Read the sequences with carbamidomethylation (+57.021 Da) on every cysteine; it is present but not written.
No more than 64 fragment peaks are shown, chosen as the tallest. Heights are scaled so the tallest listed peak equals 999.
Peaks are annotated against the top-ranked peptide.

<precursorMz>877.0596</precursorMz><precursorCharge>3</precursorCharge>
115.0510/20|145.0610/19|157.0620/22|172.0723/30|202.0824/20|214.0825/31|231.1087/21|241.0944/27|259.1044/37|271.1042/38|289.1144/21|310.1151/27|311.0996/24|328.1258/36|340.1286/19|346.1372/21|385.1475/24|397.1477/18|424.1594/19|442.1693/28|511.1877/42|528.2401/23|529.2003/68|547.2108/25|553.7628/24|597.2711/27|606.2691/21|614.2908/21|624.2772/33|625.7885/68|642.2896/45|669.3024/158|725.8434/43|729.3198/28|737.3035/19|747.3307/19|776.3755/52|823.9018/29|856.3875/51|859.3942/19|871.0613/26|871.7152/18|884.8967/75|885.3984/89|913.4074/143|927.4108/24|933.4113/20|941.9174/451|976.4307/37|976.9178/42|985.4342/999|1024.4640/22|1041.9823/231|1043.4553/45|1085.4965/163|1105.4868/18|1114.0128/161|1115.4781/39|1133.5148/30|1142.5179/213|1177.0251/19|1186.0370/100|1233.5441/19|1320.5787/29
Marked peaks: 553.7628: y12²⁺; 625.7885: y14²⁺; 884.8967: y19²⁺; 913.4074: y20²⁺; 941.9174: y21²⁺; 1114.0128: y25²⁺; 1142.5179: y26²⁺; 115.0510: b2; 202.0824: b3; 289.1144: b4; 346.1372: b5; 747.3307: b10; 1233.5441: y14-NH3; 933.4113: y21-NH3²⁺; 1105.4868: y25-NH3²⁺; 1133.5148: y26-H2O²⁺; 271.1042: b4-H2O; 328.1258: b5-H2O; 385.1475: b6-H2O; 729.3198: b10-H2O; 871.0613: prec-H2O³⁺; 172.0723: GGG internal; 259.1044: SGGG internal; 885.3984: y19²⁺ iso1
First choice: GGSSGGSISGGGCTISGSGGRVCGGGGGSSR (confidence 0.85)
Mods: only the fixed ones
Monoisotopic mass: 2628.1365 Da
Precursor error: +7.8 ppm
Explained intensity: 38%
Protein's organism: Pogona vitticeps
Termini: one end was not made by the enzyme

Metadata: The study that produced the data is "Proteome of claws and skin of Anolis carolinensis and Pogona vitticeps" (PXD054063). The study's record names Anolis carolinensis and Pogona vitticeps. The sample: material: back skin. The digest was prepared with trypsin. Setup: Orbitrap Exploris 480, HCD.